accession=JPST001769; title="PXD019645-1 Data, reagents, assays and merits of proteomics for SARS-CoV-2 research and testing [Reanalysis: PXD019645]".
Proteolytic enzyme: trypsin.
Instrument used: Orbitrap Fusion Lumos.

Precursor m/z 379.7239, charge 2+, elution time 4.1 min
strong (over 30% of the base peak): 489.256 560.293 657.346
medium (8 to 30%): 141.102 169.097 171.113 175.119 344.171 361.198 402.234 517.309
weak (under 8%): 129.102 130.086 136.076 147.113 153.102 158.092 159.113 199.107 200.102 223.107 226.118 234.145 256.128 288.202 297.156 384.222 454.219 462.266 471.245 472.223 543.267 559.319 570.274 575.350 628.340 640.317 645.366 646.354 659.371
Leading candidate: VSGIPASK (almost certain, 99%)
Modifications: none
Molecular formula: C33H59N9O11
Monoisotopic mass: 757.4334 Da
Explained intensity: 17%
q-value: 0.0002
Neutral mass: 757.433 Da
Annotated peaks: 147.113 -> y1; 234.145 -> y2; 402.234 -> y4; 659.371 -> y7; 129.102 -> y1-H2O; 130.086 -> y1-NH3; 384.222 -> y4-H2O; 169.097 -> b2-H2O; 226.118 -> b3-H2O; 159.113 -> a2